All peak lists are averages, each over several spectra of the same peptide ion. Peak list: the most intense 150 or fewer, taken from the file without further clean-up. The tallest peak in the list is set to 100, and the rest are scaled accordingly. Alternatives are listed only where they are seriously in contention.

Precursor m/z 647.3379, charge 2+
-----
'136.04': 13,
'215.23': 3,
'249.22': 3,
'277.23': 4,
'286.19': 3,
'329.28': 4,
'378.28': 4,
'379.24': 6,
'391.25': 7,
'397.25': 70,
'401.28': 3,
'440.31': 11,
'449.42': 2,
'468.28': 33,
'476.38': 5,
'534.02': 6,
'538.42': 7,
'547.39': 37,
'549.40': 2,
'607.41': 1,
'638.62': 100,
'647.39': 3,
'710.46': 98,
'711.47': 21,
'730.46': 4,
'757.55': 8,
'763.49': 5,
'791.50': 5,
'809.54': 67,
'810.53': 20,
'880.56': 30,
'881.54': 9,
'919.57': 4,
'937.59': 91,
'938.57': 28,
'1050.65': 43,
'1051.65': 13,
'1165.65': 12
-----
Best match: QDLGAVYLTGEK - 99%
Molecular formula: C57H92N14O20
Calculated monoisotopic mass: 1292.6612 Da
Matched intensity: 89%
What each peak is: imm. Y 136.04, a3 329.28, b4-NH3 397.25, b5-NH3 468.28, y5 547.39, p-H2O++ 638.62, y6 710.46, y6 13C 711.47, b7-NH3 730.46, y7-H2O 791.50, y7 809.54, y7 13C 810.53, y8 880.56, y8 13C 881.54, y9-H2O 919.57, y9 937.59, y9 13C 938.57, y10 1050.65, y10 13C 1051.65, y11 1165.65

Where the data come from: The sample analysed here came from Zea mays. Ion dissociation was performed by HCD. MS2 resolution: low (0.5 m/z tolerance).